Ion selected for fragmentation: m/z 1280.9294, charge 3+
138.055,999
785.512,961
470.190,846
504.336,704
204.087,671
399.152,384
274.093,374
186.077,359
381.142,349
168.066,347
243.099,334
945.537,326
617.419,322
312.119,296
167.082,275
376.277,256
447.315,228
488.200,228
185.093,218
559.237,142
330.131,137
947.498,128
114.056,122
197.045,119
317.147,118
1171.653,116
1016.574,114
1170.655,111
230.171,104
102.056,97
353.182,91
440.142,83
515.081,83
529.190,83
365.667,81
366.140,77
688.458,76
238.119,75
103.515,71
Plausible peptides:
1. [+42.0106]-AESSAATQS[+79.9663]PSVSSSSSGAEPSALGGGGGSPGAC[+57.0215]PALGAK[+229.1629] (confidence 0.50)
2. [+42.0106]-AESSAATQSPSVSSSSSGAEPSALGGGGGS[+79.9663]PGAC[+57.0215]PALGAK[+229.1629] (confidence 0.20)
3. other (confidence 0.30)
Peak labels (top candidate): y1 +K[+229.1629] = 376.277; y2 +A = 447.315; y3 +G = 504.336; y4 +L = 617.419; y5 +A = 688.458; y6 +P = 785.512; y7 +C[+57.0215] = 945.537; y8 +A = 1016.574; y10 +PG = 1170.655; b1 +[+42.0106]-A = 114.056; b2 +E = 243.099; b3 +S = 330.131; b5 +SA = 488.200; b6 +A = 559.237; y20-NH3^2+ = 947.498; b3-H2O = 312.119; b4-H2O = 399.152; b5-H2O = 470.190; int. PS-H2O = 167.082; int. PS = 185.093; int. SSAA = 317.147; E immonium = 102.056; intact tag = 230.171; y10 M+1 = 1171.653

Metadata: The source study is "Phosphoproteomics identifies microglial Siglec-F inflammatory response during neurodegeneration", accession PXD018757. Species: Mus musculus. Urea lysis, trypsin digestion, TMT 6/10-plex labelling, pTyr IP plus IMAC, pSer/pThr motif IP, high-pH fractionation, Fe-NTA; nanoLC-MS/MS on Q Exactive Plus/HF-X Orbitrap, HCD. Sample details: method: TMT labelled, phosphopeptide enrichment, LC-MS/MS. Digest: trypsin. Ions fragmented via HCD.